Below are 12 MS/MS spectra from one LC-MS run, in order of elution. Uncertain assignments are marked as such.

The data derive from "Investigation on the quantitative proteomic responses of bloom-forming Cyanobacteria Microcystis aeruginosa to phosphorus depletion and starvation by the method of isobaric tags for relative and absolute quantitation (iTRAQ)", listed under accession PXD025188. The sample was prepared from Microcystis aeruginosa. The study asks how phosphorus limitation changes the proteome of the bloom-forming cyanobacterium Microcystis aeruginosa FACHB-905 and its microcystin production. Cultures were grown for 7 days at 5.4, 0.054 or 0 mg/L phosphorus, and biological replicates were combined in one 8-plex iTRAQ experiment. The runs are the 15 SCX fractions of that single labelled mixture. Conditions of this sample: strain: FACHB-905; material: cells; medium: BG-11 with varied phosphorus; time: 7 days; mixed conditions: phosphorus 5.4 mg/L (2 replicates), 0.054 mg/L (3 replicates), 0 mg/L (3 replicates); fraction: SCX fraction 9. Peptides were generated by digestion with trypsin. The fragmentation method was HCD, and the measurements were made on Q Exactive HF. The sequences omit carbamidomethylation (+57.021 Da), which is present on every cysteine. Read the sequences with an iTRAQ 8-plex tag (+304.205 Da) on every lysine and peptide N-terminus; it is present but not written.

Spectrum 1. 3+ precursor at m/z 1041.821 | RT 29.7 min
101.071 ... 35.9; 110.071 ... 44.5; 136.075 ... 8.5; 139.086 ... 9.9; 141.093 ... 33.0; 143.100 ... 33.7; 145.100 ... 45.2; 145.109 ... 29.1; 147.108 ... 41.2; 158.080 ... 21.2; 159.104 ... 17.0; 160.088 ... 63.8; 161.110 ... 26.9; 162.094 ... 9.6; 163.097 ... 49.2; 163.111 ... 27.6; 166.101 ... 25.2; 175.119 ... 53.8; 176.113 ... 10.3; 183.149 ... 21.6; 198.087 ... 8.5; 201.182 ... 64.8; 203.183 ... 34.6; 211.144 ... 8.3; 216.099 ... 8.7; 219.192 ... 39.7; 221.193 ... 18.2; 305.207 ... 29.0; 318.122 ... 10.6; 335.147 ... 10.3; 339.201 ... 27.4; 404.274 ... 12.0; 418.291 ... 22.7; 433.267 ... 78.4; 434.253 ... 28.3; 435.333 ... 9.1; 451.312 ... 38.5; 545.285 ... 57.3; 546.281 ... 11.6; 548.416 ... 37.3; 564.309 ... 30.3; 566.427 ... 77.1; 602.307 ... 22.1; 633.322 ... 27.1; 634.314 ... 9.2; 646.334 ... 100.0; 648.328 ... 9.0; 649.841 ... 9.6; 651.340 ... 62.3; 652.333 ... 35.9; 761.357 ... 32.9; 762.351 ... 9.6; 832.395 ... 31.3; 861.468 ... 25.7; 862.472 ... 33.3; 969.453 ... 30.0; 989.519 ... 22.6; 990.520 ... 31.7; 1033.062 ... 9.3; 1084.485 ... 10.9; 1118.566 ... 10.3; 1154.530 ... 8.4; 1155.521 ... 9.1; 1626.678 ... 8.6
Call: QMSPLQQSQVM(ox)CDLAN(deam)HADTPICR isolated at M+2, 65%; or QMSPLQ(deam)QSQVM(ox)CDLANHADTPICR isolated at M+2, 15%
Fragment ions, taking the likeliest candidate: y5 (646.334), b1 (433.267), b3 (651.340), y4 (545.285), y1 (175.119), imm H (110.071), imm Q (101.071), b5 isotope (862.472), y6 (761.357), b6 isotope (990.520), y7 (832.395), b2 (564.309), y8 (969.453), PLQ internal (339.201), b3-H2O (633.322), b5 (861.468), b6 (989.519), y9 (1084.485), y2-NH3 (318.122), y2 (335.147), b3-NH3 (634.314), y10 (1155.521)

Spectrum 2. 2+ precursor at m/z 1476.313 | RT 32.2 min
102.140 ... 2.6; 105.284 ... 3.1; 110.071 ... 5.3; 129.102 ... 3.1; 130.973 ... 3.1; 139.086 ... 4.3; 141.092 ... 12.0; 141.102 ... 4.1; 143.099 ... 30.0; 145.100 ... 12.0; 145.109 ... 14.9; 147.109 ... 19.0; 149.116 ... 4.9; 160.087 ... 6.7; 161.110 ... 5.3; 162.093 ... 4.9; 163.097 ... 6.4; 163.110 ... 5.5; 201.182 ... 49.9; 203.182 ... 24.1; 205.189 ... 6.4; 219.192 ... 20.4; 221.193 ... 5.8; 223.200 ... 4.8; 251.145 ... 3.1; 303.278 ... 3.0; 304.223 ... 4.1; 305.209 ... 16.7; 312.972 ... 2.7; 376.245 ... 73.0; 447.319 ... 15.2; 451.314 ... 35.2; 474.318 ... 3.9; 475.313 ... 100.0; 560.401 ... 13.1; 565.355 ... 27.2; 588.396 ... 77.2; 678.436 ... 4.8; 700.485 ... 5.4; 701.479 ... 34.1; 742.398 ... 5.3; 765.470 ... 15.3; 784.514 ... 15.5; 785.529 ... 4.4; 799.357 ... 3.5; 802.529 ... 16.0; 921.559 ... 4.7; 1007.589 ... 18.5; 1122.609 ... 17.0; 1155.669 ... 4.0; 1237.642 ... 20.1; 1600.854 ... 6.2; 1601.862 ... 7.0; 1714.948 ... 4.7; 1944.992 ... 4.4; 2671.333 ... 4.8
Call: AVIITHSETSTGVLN(deam)DLESINK isolated at M+1, 85%
Elemental formula: C114[13C]14H216N32[15N]2O44
Species: Microcystis aeruginosa
Order not shown by the fragments: H6-V13, L17-E18
Fragment ions: b2 (475.313), b3 (588.396), b1 (376.245), y1 (451.314), b4 (701.479), y2 (565.355), y8 (1237.642), y6 (1007.589), y7 (1122.609), cleaved tag (305.209), b5 (802.529), b5-H2O (784.514), y4 (765.470), a2 (447.319), a3 (560.401), b13 isotope (1601.862), b13 (1600.854), b12-H2O++ (742.398), imm H (110.071), y3 (678.436)

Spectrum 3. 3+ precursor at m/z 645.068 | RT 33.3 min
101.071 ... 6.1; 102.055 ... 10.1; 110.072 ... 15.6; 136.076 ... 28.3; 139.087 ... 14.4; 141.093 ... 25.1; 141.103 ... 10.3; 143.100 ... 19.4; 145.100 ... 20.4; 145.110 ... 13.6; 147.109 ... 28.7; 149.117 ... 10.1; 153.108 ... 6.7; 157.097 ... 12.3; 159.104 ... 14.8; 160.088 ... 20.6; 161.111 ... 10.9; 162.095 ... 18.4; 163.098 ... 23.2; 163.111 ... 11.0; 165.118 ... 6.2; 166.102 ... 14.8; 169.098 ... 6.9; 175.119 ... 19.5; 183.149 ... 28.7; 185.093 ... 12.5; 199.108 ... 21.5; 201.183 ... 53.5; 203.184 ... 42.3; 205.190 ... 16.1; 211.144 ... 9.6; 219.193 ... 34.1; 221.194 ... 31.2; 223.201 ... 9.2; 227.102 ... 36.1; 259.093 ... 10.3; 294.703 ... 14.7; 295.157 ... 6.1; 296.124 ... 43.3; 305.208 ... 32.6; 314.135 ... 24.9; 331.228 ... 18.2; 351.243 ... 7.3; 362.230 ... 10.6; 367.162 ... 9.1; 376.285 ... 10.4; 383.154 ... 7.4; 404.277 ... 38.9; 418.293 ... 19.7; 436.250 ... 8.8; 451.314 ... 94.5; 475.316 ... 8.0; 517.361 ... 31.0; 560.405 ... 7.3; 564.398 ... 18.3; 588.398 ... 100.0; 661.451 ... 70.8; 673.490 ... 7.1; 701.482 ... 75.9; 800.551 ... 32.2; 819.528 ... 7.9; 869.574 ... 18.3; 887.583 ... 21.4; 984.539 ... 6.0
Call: VIAIVSPESAPIK isolated at M+1, 99%
Elemental formula: C75[13C]14H154N20[15N]2O24
Species: Microcystis aeruginosa
Order not shown by the fragments: P7-A10
Fragment ions: b3 (588.398), y1 (451.314), b4 (701.482), y3 (661.451), SPE-H2O internal (296.124), b1 (404.277), cleaved tag (305.208), b5 (800.551), b2 (517.361), SPE internal (314.135), b6 (887.583), y2 (564.398), b6-H2O (869.574), y3++ (331.228), a1 (376.285), imm E (102.055), a3 (560.405), a4 (673.490)

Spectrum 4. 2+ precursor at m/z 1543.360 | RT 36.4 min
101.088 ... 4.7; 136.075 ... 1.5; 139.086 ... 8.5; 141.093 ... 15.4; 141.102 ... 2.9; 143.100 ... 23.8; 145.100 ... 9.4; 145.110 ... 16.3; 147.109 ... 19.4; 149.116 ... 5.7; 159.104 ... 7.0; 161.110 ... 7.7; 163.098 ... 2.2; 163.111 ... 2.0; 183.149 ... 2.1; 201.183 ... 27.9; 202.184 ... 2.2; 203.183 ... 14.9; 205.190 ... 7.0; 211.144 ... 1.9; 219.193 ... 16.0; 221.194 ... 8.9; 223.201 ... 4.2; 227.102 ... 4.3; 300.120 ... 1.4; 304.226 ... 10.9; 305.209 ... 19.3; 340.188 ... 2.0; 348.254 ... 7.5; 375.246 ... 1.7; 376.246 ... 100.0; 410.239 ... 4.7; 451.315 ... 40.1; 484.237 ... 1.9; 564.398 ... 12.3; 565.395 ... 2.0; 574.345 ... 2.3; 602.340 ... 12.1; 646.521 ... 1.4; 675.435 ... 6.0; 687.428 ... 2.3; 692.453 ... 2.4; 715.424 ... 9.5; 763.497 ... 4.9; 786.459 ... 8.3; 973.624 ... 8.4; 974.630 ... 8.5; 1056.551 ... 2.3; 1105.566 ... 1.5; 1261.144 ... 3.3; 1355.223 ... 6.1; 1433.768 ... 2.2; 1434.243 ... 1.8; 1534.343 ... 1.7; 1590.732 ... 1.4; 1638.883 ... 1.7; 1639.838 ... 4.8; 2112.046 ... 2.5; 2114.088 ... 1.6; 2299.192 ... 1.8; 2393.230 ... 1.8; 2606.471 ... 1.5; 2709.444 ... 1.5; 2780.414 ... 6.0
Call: APELAPN(deam)QELRDEITEPIAQIK isolated at M+1, 50%; or APELAPNQ(deam)ELRDEITEPIAQIK isolated at M+1, 40%
Species: Microcystis aeruginosa
Fragment ions, taking the likeliest candidate: b1 (376.246), y1 (451.315), cleaved tag (305.209), y2 (564.398), b3 (602.340), b4 (715.424), y6 isotope (974.630), y6 (973.624), b5 (786.459), a1 (348.254), y21++ (1355.223), y3-NH3 (675.435), y4 (763.497), b12 (1639.838), PIAQ internal (410.239), PE internal (227.102), b20++ (1261.144), b16 (2112.046), y3 (692.453), a4 (687.428), a3 (574.345), PI-CO internal (183.149), PI internal (211.144), b19 (2393.230), p-NH3++ (1534.343), y21 (2709.444)

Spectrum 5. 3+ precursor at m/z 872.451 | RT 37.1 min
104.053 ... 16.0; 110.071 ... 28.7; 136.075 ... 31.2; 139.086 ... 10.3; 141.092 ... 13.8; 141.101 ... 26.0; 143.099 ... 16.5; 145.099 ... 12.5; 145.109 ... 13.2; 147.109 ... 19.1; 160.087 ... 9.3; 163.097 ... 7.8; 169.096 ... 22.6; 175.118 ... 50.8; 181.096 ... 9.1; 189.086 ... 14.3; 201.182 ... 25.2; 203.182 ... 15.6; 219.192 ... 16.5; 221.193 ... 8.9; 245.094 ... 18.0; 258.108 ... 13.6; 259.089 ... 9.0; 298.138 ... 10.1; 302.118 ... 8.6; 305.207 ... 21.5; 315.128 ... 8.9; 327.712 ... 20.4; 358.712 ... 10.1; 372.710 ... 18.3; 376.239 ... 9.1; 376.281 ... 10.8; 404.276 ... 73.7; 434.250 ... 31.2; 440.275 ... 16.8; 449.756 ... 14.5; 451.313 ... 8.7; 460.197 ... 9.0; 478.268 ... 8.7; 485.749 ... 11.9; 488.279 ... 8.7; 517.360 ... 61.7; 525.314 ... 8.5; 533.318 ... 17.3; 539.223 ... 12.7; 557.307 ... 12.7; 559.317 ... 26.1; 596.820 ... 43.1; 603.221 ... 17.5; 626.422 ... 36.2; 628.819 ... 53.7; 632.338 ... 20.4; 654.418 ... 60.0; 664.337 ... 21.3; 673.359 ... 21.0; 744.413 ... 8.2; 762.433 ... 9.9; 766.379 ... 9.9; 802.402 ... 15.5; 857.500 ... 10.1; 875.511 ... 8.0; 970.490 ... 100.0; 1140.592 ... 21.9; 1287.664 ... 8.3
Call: VLHPM(ox)GWDAFGLPAENAAIER isolated at M+1, 99%
Elemental formula: C111[13C]7H180N31[15N]O33S
Species: Microcystis aeruginosa
Order not shown by the fragments: W7-D8, P13-A14, A18-E20
Fragment ions: y9 (970.490), b1 (404.276), b2 (517.360), b3 (654.418), b8++ (628.819), y1 (175.118), a3 (626.422), imm H (110.071), y5 (559.317), PA-CO internal (141.101), PA internal (169.096), y11 (1140.592), b9++ (664.337), y6 (673.359), b3++ (327.712), PM(ox) internal (245.094), PM(ox)GWD internal (603.221), imm M (104.053), y7 (802.402), b5++ (449.756), y9++ (485.749), a1 (376.281), PAE internal (298.138), b11++ (766.379), b4++ (376.239), AEN internal (315.128), y4 (488.279), b6++ (478.268), y12 (1287.664)

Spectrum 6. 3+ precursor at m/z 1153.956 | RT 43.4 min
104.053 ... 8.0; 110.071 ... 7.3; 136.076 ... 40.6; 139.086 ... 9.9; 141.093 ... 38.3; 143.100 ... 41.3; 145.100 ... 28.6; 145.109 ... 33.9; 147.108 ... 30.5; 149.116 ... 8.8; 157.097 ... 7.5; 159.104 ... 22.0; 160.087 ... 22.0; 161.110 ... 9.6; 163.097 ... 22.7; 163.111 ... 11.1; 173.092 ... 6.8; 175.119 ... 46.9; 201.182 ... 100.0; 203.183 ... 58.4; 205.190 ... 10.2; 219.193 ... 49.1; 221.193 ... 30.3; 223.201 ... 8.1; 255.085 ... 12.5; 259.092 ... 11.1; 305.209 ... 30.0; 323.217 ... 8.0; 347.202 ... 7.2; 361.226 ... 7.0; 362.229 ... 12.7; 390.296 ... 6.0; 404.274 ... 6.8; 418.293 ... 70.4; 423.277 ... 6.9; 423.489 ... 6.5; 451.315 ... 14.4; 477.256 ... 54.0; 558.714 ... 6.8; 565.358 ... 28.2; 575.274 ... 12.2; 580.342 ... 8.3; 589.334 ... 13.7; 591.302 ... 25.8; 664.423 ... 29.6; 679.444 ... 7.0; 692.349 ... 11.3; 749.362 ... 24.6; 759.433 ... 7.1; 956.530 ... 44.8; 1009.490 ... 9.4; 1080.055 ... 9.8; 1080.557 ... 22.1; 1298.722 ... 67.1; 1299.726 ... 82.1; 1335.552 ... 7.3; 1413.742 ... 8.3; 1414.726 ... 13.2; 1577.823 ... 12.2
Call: GDNTGPYSASMILKDPTVEIAVLETAR isolated at M+3, 90%
Elemental formula: C137[13C]14H250N38[15N]2O49S
Species: Microcystis aeruginosa
Order not shown by the fragments: P6-Y7, S8-K14, P16-I20, A21-V22, L23-E24, T25-A26
Fragment ions: y12 isotope (1299.726), y12 (1298.722), b2 (477.256), y1 (175.119), imm Y (136.076), cleaved tag (305.209), b3 (591.302), b5 (749.362), b15++ isotope (1080.557), y5 (589.334), b1 (362.229), b4 (692.349), b15++ (1080.055), b7 (1009.490), y13 (1413.742), imm M (104.053), y3 (347.202), y7 (759.433)

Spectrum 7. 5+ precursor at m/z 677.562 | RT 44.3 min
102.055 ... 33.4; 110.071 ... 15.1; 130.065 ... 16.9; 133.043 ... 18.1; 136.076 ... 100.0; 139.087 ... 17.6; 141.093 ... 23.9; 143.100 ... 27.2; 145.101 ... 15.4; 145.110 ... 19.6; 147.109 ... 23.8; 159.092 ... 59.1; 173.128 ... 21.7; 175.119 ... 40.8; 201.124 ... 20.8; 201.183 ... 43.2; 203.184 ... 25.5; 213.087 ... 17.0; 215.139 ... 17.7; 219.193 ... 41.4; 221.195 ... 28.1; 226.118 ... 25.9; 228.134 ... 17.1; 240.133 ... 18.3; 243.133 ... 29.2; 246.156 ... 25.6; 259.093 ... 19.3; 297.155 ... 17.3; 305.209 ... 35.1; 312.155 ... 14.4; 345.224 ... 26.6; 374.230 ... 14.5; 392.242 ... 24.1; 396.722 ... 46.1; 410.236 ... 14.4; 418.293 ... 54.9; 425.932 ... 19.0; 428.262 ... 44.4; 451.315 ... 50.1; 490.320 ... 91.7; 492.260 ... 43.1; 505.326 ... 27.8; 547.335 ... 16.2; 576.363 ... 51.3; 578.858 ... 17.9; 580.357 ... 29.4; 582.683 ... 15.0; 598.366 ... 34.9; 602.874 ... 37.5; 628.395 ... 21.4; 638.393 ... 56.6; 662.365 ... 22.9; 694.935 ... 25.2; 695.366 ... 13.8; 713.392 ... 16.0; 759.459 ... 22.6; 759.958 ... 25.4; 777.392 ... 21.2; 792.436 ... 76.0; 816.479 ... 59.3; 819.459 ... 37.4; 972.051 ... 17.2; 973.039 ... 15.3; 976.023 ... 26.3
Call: IEKPQAIENLESIIEECDGIM(ox)VAR isolated at M+2, 98%
Elemental formula: C131[13C]14H245N37[15N]2O48S2
Species: Microcystis aeruginosa
Order not shown by the fragments: P4-Q5, L10-C17, G19-I20
Fragment ions: b3++ (490.320), b9++ (816.479), b6++ (638.393), b1 (418.293), y4-CH4SO (428.262), y4 (492.260), y1 (175.119), b5++ (602.874), cleaved tag (305.209), y6-CH4SO (598.366), imm E (102.055), y3 (345.224), y2 (246.156), b8++ isotope (759.958), b7++ (694.935), y6 (662.365), b8++ (759.459), y7 (777.392), imm C(cam) (133.043), PQA internal (297.155), b12-H2O++ (972.051), b2 (547.335), y7-CH4SO (713.392), PQAI internal (410.236)

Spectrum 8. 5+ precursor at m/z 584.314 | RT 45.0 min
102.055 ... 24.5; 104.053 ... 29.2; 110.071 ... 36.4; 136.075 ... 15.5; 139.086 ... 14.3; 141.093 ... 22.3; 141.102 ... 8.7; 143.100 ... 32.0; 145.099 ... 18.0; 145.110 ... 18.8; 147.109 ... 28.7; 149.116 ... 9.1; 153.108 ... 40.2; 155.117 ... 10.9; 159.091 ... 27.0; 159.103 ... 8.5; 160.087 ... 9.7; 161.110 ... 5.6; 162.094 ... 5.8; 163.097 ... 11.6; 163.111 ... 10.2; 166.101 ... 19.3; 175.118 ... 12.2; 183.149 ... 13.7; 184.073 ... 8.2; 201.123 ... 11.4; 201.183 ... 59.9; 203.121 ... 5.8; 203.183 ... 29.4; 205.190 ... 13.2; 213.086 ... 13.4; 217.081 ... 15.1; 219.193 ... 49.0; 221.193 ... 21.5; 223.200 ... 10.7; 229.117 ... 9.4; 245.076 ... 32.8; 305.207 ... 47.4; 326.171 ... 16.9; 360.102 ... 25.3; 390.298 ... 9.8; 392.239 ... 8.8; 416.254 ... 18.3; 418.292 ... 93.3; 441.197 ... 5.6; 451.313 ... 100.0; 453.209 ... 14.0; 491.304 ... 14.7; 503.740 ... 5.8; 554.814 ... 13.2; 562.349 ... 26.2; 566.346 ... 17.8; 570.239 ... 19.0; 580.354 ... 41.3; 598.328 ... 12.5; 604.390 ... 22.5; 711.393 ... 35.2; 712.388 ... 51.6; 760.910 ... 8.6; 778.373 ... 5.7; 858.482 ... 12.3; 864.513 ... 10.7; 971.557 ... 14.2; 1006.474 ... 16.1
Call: LPDEVLHSIDPLDEDLVMEK isolated at M+2, 99%
Elemental formula: C115[13C]14H211N29[15N]2O42S
Species: Microcystis aeruginosa
Order not shown by the fragments: P2-V5, I9-D10, L12-V17
Fragment ions: y1 (451.313), b1 (418.292), b10++ (712.388), cleaved tag (305.207), y2 (580.354), imm H (110.071), y3 (711.393), imm M (104.053), y2-H2O (562.349), DED internal (360.102), imm E (102.055), PLDED internal (570.239), b6 (971.557), b7++ (554.814), b8++ (598.328), b5 (858.482), a1 (390.298), b11++ (760.910)

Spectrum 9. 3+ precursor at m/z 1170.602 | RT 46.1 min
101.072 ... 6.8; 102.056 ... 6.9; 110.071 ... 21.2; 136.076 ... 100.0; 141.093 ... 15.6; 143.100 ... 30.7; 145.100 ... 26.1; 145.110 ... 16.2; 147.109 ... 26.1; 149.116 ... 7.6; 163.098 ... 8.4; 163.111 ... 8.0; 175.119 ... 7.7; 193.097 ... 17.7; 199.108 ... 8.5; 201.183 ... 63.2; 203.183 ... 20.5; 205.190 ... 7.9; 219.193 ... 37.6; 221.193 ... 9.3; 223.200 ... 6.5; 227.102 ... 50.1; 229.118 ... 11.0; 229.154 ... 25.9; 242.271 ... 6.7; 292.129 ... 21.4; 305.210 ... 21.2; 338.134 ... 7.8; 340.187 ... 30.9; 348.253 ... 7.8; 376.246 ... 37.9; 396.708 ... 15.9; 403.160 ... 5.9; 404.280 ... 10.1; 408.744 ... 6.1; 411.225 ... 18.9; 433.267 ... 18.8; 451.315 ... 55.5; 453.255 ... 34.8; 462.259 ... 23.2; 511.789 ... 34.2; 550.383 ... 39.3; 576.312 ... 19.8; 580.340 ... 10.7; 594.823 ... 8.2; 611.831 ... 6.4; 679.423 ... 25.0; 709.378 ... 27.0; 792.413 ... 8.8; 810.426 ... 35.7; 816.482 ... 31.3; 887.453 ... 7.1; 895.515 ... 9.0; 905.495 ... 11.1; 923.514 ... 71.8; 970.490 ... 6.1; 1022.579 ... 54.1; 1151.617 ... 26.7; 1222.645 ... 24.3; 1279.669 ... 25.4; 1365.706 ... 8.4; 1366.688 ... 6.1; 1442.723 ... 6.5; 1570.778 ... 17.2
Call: AGFETLVEAGYQPELAYFECLHEVK isolated at M+1, 99%
Elemental formula: C147[13C]14H242N36[15N]2O47S
Species: Microcystis aeruginosa
Order not shown by the fragments: P13-Y17, F18-L21
Fragment ions: imm Y (136.076), b6 (923.514), y1 (451.315), b7 (1022.579), PE internal (227.102), y2 (550.383), b1 (376.246), b5 (810.426), y4 (816.482), PEL internal (340.187), b4 (709.378), b8 (1151.617), b10 (1279.669), y3 (679.423), b9 (1222.645), YQ internal (292.129), imm H (110.071), cleaved tag (305.210), b2 (433.267), b12 (1570.778), b6-H2O (905.495), VE internal (229.118), b3 (580.340), a6 (895.515), b5-H2O (792.413), PE-CO internal (199.108), y8 (1365.706), a1 (348.253), imm E (102.056), imm Q (101.072), b11 (1442.723), y4++ (408.744), ECL internal (403.160)

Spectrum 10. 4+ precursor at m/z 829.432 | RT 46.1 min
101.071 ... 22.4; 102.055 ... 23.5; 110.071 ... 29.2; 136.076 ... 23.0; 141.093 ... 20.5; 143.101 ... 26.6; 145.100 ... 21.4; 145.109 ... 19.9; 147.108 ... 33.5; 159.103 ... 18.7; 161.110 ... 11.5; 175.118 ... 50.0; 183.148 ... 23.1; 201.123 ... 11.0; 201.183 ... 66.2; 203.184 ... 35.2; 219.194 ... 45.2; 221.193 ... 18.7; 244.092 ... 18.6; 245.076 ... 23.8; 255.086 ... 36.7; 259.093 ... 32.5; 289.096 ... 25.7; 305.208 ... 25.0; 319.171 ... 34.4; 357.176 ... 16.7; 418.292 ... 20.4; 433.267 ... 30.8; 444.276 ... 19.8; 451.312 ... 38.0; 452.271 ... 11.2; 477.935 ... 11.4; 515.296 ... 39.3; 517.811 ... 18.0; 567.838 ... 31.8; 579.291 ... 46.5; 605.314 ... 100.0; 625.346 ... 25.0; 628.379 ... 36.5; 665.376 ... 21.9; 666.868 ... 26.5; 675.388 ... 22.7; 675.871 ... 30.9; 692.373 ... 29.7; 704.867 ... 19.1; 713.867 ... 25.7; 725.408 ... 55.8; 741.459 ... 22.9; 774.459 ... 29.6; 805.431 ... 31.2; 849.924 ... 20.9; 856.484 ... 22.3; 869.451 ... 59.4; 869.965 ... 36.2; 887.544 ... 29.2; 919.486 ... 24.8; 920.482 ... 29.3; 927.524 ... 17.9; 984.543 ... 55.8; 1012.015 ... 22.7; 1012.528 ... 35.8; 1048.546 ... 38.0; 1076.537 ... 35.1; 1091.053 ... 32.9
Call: QGDPKDTVCQVADEIGADLILM(ox)GSR isolated at M+2, 99%
Elemental formula: C125[13C]14H234N38[15N]2O48S2
Species: Microcystis aeruginosa
Order not shown by the fragments: G2-D3, P4-K5, V11-D13, G16-A17, D18-L19, L21-M22, G23-S24
Fragment ions: b3 (605.314), b10++ (869.451), b8++ (725.408), y10-CH4SO (984.543), y1 (175.118), y5 (579.291), y10 (1048.546), b14++ (1076.537), y3 (319.171), b5++ (567.838), b9++ (805.431), b7++ (675.871), b1 (433.267), y6 (692.373), y8 (920.482), b7-H2O++ (666.868), cleaved tag (305.208), b6++ (625.346), imm E (102.055), y7-CH4SO (741.459), b13++ (1012.015), imm Q (101.071), y8-CH4SO (856.484), GAD internal (244.092), y9-CH4SO (927.524), IGAD internal (357.176)

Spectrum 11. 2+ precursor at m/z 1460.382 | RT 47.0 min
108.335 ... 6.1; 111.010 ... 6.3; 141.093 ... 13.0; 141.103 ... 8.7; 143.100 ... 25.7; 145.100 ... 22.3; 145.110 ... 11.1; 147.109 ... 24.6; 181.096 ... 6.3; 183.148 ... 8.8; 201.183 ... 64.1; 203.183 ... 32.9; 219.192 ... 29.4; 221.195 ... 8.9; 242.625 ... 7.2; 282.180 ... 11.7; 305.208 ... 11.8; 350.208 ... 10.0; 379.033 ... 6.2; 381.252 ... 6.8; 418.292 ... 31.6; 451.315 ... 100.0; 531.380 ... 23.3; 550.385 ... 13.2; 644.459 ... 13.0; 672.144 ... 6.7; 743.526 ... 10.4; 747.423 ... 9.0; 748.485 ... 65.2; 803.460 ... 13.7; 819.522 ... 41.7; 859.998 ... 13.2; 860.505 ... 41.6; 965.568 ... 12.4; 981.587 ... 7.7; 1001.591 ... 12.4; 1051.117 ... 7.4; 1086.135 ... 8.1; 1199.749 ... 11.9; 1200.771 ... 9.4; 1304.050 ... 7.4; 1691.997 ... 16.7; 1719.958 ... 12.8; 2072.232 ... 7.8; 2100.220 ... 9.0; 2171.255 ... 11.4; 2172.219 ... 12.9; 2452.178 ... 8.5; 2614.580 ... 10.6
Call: LLIVSDRDEFILPLAVAPTVK isolated at M+2, 99%
Elemental formula: C122[13C]14H229N31[15N]2O36
Species: Microcystis aeruginosa
Order not shown by the fragments: S5-I11, P13-V16, P18-T19
Fragment ions: y1 (451.315), y4 (748.485), y5 (819.522), b12++ isotope (860.505), b1 (418.292), b2 (531.380), b11++ (803.460), b12++ (859.998), y2 (550.385), b3 (644.459), y9 (1199.749), cleaved tag (305.208), PLA internal (282.180), b4 (743.526)

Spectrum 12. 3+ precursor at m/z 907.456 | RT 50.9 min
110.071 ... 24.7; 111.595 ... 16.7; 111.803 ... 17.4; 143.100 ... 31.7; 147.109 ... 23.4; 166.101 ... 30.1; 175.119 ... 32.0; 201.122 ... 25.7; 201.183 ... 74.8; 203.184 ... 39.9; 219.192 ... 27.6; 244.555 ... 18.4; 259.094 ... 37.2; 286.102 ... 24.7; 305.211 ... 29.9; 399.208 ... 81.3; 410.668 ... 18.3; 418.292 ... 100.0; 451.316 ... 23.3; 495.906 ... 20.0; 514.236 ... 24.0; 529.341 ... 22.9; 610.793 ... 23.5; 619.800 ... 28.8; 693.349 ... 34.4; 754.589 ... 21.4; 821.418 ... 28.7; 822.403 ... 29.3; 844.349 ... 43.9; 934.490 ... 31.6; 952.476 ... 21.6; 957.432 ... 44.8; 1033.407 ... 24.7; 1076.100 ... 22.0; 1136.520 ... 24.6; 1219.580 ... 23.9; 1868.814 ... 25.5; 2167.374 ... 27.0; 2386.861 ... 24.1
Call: ICDQISDTILDALLSQDDHSR isolated at M+1, 90%
Elemental formula: C106[13C]7H187N32[15N]O42S
Species: Microcystis aeruginosa
Order not shown by the fragments: C2-D3, S6-L13, S15-D17, H19-S20
Fragment ions: b1 (418.292), y3 (399.208), y8 (957.432), y7 (844.349), b3 (693.349), y1 (175.119), b5 (934.490), cleaved tag (305.211), b4 (821.418), IS internal (201.122), imm H (110.071), y4 (514.236), b8-H2O (1219.580)